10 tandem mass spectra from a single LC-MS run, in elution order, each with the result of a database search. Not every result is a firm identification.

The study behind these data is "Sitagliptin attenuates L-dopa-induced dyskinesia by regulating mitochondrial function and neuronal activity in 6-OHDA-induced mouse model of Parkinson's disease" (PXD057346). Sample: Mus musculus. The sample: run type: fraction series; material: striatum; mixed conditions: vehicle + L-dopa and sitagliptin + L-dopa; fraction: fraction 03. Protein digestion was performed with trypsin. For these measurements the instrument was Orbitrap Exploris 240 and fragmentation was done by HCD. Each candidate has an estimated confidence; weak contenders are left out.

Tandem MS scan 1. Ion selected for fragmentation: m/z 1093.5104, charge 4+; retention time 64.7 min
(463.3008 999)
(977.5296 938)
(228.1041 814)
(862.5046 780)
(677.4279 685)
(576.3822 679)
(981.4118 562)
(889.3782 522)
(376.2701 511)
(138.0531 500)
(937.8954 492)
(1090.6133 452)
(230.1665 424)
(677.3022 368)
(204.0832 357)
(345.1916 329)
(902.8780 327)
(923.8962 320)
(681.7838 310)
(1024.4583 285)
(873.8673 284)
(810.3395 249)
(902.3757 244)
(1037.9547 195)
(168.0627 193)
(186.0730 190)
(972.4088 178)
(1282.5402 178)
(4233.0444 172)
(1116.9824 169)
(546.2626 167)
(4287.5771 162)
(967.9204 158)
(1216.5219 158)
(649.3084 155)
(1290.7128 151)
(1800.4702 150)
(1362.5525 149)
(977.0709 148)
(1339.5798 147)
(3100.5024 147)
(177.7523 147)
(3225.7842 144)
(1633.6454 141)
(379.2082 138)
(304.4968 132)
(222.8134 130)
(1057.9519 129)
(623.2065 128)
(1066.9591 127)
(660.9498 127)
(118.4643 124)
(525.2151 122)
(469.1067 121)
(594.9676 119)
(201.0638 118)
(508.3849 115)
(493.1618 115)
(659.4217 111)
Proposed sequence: (+229.16)-DSNMPDSRDDQQQGASLGTSQDNSQTSSLIDGQTLSK(+229.16) isolated at M+1 (0.90); alternatively (+229.16)-DSNMPDSRDDQQQGASLGTSQ(+0.98)DNSQTSSLIDGQTLSK(+229.16) (0.05)
The 1 Da shift has two readings: isotope or deamidation.
Protein's organism: Mus musculus
Fragment ions for the leading candidate:
cleaved tag: 230.1665
b1: 345.1916
y1: 376.2701
y2: 463.3008
b3: 546.2626
y3: 576.3822
a4: 649.3084
y4-H2O: 659.4217
b4: 677.3022
y4: 677.4279
b10++: 681.7838
y6: 862.5046
b13++: 873.8673
b6: 889.3782
b14++: 902.3757
b14++ M+1: 902.8780
b15++: 937.8954
b16-H2O++: 972.4088
y7: 977.5296
b16++: 981.4118
b17++: 1037.9547
b18-NH3++: 1057.9519
y8: 1090.6133
b19++: 1116.9824
b10: 1362.5525

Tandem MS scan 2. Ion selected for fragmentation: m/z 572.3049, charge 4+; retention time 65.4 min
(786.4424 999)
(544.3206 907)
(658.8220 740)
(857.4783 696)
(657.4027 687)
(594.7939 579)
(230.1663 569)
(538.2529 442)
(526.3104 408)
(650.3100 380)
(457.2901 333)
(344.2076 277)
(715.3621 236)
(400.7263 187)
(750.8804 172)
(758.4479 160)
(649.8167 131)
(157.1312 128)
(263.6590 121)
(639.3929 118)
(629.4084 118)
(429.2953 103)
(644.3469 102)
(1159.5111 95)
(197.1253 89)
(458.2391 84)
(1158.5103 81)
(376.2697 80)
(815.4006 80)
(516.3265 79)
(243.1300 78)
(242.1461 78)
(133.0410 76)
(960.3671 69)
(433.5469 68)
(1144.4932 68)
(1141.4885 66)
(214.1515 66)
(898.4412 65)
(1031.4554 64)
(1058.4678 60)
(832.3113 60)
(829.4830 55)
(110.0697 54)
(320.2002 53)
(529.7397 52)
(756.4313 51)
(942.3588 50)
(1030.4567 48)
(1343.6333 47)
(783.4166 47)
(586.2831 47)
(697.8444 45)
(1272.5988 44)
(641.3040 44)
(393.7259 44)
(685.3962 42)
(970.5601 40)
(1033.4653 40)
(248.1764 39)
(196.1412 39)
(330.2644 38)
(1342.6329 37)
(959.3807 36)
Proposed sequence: (+229.16)-NLSLEAIQLC(+57.02)DRD(-18.01)GNK(+229.16) (0.85); alternatively none of these (0.15)
Error: -13.0 ppm
Protein's organism: Mus musculus
Fragment ions:
Imm-C(cam): 133.0410
internal-IQ-CO: 214.1515
cleaved tag: 230.1663
internal-IQ: 242.1461
internal-LE: 243.1300
b1: 344.2076
y1: 376.2697
y5++: 400.7263
a2: 429.2953
b2: 457.2901
y6++: 458.2391
a3: 516.3265
b3-H2O: 526.3104
y7-NH3++: 529.7397
y7++: 538.2529
b3: 544.3206
y8-NH3++: 586.2831
y8++: 594.7939
a4: 629.4084
b4-H2O: 639.3929
y4: 644.3469
y9-H2O++: 649.8167
y9-NH3++: 650.3100
b4: 657.4027
y9++: 658.8220
y10++: 715.3621
y11++: 750.8804
a5: 758.4479
y5-NH3: 783.4166
b5: 786.4424
y12++: 815.4006
a6: 829.4830
b6: 857.4783
y6-NH3: 898.4412
b7: 970.5601
y7-NH3: 1058.4678

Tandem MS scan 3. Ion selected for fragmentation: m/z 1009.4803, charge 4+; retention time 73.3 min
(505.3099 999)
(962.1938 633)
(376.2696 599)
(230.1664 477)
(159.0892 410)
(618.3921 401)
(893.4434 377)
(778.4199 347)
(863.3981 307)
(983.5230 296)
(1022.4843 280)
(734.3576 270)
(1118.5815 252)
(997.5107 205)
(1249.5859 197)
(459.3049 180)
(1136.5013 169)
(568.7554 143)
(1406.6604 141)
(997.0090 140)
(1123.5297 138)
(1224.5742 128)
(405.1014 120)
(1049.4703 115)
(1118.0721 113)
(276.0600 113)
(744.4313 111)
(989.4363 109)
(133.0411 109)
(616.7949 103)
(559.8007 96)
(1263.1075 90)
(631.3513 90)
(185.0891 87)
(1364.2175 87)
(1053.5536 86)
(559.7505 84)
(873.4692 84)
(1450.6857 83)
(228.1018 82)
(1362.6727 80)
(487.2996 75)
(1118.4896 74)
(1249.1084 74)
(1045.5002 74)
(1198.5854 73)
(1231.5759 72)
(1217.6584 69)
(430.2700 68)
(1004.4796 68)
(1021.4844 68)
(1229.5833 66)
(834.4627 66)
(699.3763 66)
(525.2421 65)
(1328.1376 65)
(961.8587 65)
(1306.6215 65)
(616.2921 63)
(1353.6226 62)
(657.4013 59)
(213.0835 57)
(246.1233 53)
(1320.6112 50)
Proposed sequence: TK(+229.16)C(+57.02)DEWSIISEGK(+229.16)IEC(+57.02)ESAETTEDC(+57.02)IEK(+229.16) (0.99)
Error: -12.2 ppm
Fragment ions:
Imm-C(cam): 133.0411
Imm-W: 159.0892
cleaved tag: 230.1664
internal-C(+57.02)D: 276.0600
y1: 376.2696
internal-C(+57.02)DE: 405.1014
b2: 459.3049
y2-H2O: 487.2996
y2: 505.3099
b6++: 525.2421
b7-H2O++: 559.7505
b7++: 568.7554
b8-H2O++: 616.2921
y3: 618.3921
internal-SEGK(+229.16): 631.3513
internal-EGK(+229.16)I: 657.4013
b4: 734.3576
y4: 778.4199
b5: 863.3981
y5: 893.4434
b13++: 997.0090
b13++ M+1: 997.5107
y6-H2O: 1004.4796
a6: 1021.4844
y6: 1022.4843
b6: 1049.4703
b14++: 1053.5536
b15++: 1118.0721
b7-H2O: 1118.4896
b15++ M+1: 1118.5815
y7: 1123.5297
b7: 1136.5013
y8: 1224.5742
b8-H2O: 1231.5759
b8: 1249.5859
y9: 1353.6226
b9: 1362.6727

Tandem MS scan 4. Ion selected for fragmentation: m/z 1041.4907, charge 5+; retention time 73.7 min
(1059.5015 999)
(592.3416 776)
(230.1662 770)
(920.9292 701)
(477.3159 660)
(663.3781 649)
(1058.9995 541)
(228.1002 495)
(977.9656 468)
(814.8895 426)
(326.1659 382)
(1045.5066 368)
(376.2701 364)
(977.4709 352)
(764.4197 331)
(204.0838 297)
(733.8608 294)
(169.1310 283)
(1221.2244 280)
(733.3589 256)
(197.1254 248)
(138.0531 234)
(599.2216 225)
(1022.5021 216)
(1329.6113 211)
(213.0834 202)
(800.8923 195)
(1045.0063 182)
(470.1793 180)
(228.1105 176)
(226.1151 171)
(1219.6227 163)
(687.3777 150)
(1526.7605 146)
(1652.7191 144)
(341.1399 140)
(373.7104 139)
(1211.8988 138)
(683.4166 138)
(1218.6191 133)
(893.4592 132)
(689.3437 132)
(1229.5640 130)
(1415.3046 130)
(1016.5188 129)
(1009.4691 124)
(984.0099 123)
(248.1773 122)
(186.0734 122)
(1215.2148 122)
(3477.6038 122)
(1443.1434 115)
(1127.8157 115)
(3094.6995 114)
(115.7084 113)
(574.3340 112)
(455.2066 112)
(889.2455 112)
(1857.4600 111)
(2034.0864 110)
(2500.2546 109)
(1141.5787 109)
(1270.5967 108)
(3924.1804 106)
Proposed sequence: (+229.16)-AMQEC(+57.02)MQK(+229.16)YPDLYPQ(+0.98)DEEEEEEAK(+229.16)PVEPVEETADTK(+229.16) (0.70); alternatively (+229.16)-AMQEC(+57.02)MQK(+229.16)YPDLYPQDEEEEEEAK(+229.16)PVEPVEETADTK(+229.16) isolated at M+1 (0.20)
The 1 Da shift has two readings: isotope or deamidation.
Protein's organism: Mus musculus
Fragment ions for the leading candidate:
cleaved tag: 230.1662
internal-PDL: 326.1659
y5-H2O++: 373.7104
y1: 376.2701
internal-EPVE: 455.2066
y2: 477.3159
y3-H2O: 574.3340
y3: 592.3416
y4: 663.3781
internal-K(+229.16)PVE: 683.4166
internal-EEAK(+229.16): 687.3777
b4: 689.3437
b8++: 733.3589
b8++ M+1: 733.8608
y5: 764.4197
b9++: 814.8895
y6: 893.4592
b11++: 920.9292
b12++: 977.4709
b12++ M+1: 977.9656
y7: 1022.5021
b13++: 1058.9995
b13++ M+1: 1059.5015
y9: 1218.6191
y9 M+1: 1219.6227
b16++: 1229.5640
y12-NH3: 1526.7605

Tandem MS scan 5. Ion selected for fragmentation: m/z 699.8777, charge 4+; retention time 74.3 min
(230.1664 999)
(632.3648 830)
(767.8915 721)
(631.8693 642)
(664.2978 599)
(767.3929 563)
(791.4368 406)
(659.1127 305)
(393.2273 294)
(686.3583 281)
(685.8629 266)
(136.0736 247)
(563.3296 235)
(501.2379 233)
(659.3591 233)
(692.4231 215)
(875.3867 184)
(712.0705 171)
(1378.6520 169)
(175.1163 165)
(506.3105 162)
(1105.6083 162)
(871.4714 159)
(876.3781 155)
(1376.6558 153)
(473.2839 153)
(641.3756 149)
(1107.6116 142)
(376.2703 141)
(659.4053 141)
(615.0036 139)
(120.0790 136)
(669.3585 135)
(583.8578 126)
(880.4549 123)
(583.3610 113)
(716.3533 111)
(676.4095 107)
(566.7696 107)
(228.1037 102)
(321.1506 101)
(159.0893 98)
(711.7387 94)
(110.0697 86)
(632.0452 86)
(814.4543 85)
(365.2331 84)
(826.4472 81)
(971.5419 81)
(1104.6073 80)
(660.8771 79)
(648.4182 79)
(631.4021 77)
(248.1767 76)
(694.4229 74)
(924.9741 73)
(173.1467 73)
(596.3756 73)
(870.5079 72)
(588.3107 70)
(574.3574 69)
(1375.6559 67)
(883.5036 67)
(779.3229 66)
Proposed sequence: (+229.16)-YLGLNK(+229.16)N(+0.98)GPFK(+229.16)PN(+0.98)YYRY (0.80); alternatively (+229.16)-YLGLN(+0.98)K(+229.16)N(+0.98)GPFK(+229.16)PNYYRY (0.15)
Localization is not certain.
Fragment ions for the leading candidate:
Imm-F: 120.0790
Imm-Y: 136.0736
cleaved tag: 230.1664
y2-NH3: 321.1506
a1: 365.2331
b1: 393.2273
y3: 501.2379
b2: 506.3105
b3: 563.3296
b6++: 574.3574
b7++: 631.8693
a4: 648.4182
y4: 664.2978
b4: 676.4095
b13+++: 711.7387
b13+++ M+1: 712.0705
y10++: 767.8915
y5: 779.3229
internal-PFK(+229.16)PN(+0.98): 814.4543
y6: 876.3781

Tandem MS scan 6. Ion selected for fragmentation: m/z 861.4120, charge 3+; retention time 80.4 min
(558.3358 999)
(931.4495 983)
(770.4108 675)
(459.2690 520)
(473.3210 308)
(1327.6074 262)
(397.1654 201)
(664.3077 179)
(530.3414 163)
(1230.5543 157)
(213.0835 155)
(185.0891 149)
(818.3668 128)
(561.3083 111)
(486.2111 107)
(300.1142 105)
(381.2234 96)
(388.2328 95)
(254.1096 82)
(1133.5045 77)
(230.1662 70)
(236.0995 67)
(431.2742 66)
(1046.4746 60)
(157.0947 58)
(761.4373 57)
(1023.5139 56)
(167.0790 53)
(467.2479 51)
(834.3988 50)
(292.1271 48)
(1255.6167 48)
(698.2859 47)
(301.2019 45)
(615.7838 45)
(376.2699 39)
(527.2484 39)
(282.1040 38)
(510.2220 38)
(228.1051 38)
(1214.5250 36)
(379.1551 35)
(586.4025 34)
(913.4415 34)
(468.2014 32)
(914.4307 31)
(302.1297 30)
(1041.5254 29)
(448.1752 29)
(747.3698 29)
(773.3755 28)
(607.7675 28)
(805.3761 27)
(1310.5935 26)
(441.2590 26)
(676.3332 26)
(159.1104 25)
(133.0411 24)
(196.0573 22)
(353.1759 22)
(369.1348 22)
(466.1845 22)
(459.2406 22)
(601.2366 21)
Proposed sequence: (+229.16)-ASAVPDPSSVDPPSDPSADRIC(+57.02)L (0.99)
Error: -15.1 ppm
Protein's organism: Mus musculus
Fragment ions:
Imm-C(cam): 133.0411
internal-PS-CO: 157.0947
internal-PS-H2O: 167.0790
internal-PS: 185.0891
internal-PD: 213.0835
cleaved tag: 230.1662
internal-DPS-H2O: 282.1040
y2: 292.1271
internal-DPS: 300.1142
b1: 301.2019
internal-SVD: 302.1297
b2: 388.2328
internal-PDPS: 397.1654
a3: 431.2742
b3-H2O: 441.2590
b3: 459.2690
internal-PSSVD: 486.2111
internal-PSADR: 527.2484
a4: 530.3414
b4: 558.3358
y4: 561.3083
y11++: 615.7838
y12++: 664.3077
y5: 676.3332
y6: 747.3698
b6: 770.4108
y7: 834.3988
y8-H2O: 913.4415
y8-NH3: 914.4307
y8: 931.4495
b9-H2O: 1023.5139
b9: 1041.5254
y9: 1046.4746
y10: 1133.5045
y11: 1230.5543
b11: 1255.6167
y12-NH3: 1310.5935
y12: 1327.6074

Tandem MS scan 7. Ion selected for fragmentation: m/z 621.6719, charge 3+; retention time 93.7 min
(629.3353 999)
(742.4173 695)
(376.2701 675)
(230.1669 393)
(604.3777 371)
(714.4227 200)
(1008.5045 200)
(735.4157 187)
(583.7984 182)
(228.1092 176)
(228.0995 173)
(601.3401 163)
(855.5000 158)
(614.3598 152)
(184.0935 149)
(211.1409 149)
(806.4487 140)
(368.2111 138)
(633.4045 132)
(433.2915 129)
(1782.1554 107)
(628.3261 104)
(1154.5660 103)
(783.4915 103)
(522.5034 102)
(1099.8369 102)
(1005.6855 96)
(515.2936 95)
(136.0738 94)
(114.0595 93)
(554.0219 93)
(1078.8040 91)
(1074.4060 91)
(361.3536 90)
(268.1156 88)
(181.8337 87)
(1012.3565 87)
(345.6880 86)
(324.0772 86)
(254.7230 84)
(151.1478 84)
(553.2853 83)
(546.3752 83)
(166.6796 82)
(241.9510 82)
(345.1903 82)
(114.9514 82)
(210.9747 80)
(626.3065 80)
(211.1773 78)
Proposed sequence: (+229.16)-DIGNIISDAMK(+100.02)K(+229.16) (0.90)
Error: -15.3 ppm
Protein's organism: Mus musculus
Fragment ions:
cleaved tag: 230.1669
b1: 345.1903
y3++: 368.2111
y1: 376.2701
b3: 515.2936
a4: 601.3401
y2: 604.3777
b4: 629.3353
a5: 714.4227
y3: 735.4157
b5: 742.4173
y4: 806.4487
b6: 855.5000
y6: 1008.5045

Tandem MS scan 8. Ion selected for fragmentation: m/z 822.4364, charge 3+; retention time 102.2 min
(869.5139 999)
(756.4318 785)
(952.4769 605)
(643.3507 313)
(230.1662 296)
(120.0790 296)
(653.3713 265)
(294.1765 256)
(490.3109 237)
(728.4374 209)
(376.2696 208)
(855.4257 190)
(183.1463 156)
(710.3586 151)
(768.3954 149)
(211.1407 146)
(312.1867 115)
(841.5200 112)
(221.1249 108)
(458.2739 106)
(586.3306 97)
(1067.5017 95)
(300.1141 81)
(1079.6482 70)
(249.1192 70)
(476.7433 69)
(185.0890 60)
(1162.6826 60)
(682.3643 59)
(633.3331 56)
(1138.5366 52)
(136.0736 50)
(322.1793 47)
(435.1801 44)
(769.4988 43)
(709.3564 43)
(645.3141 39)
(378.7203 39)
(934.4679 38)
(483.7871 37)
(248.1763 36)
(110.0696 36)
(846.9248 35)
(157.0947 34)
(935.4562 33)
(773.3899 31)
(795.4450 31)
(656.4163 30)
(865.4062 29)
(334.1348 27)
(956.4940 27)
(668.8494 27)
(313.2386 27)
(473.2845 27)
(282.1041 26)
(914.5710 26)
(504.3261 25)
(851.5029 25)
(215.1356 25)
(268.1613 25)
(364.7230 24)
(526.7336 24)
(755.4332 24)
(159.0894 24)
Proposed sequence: (+229.16)-K(+100.02)QGLLPLTFADPSDYNK(+229.16) (0.90)
Error: -15.5 ppm
Protein's organism: Mus musculus
Fragment ions:
Imm-F: 120.0790
Imm-Y: 136.0736
internal-PS-CO: 157.0947
internal-LP-CO: 183.1463
internal-PS: 185.0890
internal-LP: 211.1407
internal-LT: 215.1356
internal-TF-CO: 221.1249
cleaved tag: 230.1662
internal-TF: 249.1192
internal-DPS-H2O: 282.1041
internal-PLT-H2O: 294.1765
internal-DPS: 300.1141
internal-PLT: 312.1867
b3++: 322.1793
internal-FAD: 334.1348
y1: 376.2696
b4++: 378.7203
internal-TFAD: 435.1801
b1: 458.2739
y2-NH3: 473.2845
y6++: 476.7433
b6++: 483.7871
y2: 490.3109
b2: 586.3306
b3: 643.3507
internal-PLTFAD: 645.3141
y3: 653.3713
a4: 728.4374
b4: 756.4318
y4: 768.3954
a5: 841.5200
y13-NH3++: 846.9248
b5-H2O: 851.5029
y5: 855.4257
b5: 869.5139
y6-H2O: 934.4679
y6-NH3: 935.4562
y6: 952.4769
y7: 1067.5017
b7: 1079.6482
y8: 1138.5366
b8-H2O: 1162.6826

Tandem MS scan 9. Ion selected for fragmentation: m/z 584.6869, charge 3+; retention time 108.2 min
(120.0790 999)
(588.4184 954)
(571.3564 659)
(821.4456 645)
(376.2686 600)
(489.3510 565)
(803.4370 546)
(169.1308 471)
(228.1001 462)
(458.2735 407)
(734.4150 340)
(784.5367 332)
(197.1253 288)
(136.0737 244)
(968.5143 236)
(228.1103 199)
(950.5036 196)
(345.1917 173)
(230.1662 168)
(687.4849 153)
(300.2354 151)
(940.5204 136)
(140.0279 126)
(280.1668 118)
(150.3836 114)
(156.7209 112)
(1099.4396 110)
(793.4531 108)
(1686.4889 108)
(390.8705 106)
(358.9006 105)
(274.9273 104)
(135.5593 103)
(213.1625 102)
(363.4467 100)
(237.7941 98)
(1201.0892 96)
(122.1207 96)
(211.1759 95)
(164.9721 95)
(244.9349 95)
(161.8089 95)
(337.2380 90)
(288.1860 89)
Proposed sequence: (+229.16)-DLLYSFPVVIK(+229.16) (0.99)
Error: -14.3 ppm
Protein's organism: Mus musculus
Fragment ions:
Imm-F: 120.0790
Imm-Y: 136.0737
internal-PV-CO: 169.1308
internal-PV: 197.1253
cleaved tag: 230.1662
b1: 345.1917
y1: 376.2686
b2: 458.2735
y2: 489.3510
b3: 571.3564
y3: 588.4184
y4: 687.4849
b4: 734.4150
y5: 784.5367
a5: 793.4531
b5-H2O: 803.4370
b5: 821.4456
a6: 940.5204
b6-H2O: 950.5036
b6: 968.5143

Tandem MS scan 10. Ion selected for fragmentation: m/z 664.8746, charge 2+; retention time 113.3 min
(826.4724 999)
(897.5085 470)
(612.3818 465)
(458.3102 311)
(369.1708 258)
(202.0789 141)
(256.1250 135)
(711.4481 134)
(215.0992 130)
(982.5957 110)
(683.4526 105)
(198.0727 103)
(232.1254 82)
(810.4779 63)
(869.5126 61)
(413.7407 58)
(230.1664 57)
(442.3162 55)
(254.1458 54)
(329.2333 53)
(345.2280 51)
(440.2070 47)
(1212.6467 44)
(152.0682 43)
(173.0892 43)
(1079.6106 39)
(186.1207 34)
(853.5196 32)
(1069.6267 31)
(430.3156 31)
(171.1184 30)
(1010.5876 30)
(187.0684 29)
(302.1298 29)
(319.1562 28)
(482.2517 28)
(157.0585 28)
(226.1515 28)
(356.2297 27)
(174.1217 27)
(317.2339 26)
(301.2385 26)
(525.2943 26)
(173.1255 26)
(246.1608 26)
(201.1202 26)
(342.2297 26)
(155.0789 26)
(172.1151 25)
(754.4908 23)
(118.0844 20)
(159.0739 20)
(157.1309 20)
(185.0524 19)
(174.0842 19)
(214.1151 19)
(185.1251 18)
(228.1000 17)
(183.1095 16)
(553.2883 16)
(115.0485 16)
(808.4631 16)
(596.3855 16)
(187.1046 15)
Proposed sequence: (+229.16)-VLP(+15.99)GVDALSNV (0.65); alternatively none of these (0.35)
Fragment ions:
y1: 118.0844
internal-AL-CO: 157.1309
internal-DA-CO: 159.0739
internal-LS-CO: 173.1255
internal-SN-CO: 174.0842
internal-LS-H2O: 183.1095
internal-AL: 185.1251
internal-DA: 187.0684
internal-LS: 201.1202
internal-SN: 202.0789
y2-H2O: 214.1151
y2-NH3: 215.0992
cleaved tag: 230.1664
y2: 232.1254
a1: 301.2385
y3-NH3: 302.1298
y3: 319.1562
b1: 329.2333
b2: 442.3162
b4: 612.3818
a5: 683.4526
b5: 711.4481
b6-H2O: 808.4631
b6: 826.4724
a7: 869.5126
b7: 897.5085
a8: 982.5957
b8: 1010.5876
b9-H2O: 1079.6106